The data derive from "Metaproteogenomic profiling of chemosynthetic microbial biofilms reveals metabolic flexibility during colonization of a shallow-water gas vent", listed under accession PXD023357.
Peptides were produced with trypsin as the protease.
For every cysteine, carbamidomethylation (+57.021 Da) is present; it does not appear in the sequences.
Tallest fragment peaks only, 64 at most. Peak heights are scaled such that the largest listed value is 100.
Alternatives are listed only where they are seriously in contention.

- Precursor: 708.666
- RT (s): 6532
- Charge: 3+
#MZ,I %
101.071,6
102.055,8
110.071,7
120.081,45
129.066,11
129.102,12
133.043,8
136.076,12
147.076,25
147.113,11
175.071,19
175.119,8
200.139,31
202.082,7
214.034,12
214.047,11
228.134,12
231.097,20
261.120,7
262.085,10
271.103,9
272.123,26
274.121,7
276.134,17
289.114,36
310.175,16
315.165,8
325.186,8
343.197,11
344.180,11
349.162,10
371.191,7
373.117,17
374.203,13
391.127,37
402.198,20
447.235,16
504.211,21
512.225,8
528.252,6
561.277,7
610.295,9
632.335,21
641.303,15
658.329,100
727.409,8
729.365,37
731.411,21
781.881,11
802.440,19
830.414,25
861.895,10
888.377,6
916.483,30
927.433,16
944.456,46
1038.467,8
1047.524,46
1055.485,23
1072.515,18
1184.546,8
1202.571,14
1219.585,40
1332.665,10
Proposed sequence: SSNLCTEIFQNTAPNHYK (very high)
Modified residues: only the fixed ones; Share of listed intensity explained: 76%; Cleavages seen: 15 of 17; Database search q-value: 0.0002; Order taken from the database: T6-E7
Assigned peaks: imm. Q = 101.07, imm. E = 102.06, imm. H = 110.07, imm. F = 120.08, y1-H2O = 129.10, imm. C(cam) = 133.04, imm. Y = 136.08, a2 = 147.08, y1 = 147.11, b2 = 175.07, NL-CO internal = 200.14, SN internal = 202.08, NL internal = 228.13, TE internal = 231.10, a3 = 261.12, CT internal = 262.09, b3-H2O = 271.10, LC internal = 274.12, FQ internal = 276.13, b3 = 289.11, y2 = 310.18, SNL internal = 315.17, TEI internal = 344.18, PNH internal = 349.16, CTE-H2O internal = 373.12, a4 = 374.20, CTE internal = 391.13, b4 = 402.20, y3 = 447.24, LCTE internal = 504.21, PNHY internal = 512.23, y9-NH3^2 = 528.25, y4 = 561.28, y10^2 = 610.30, y5-NH3 = 641.30, y5 = 658.33, y6 = 729.37, y13^2 = 781.88, y7 = 830.41, y14^2 = 861.90, b8-NH3 = 888.38, y8-NH3 = 927.43, y8 = 944.46, y9-NH3 = 1055.49, y9 = 1072.52, y10 = 1219.59, y11 = 1332.67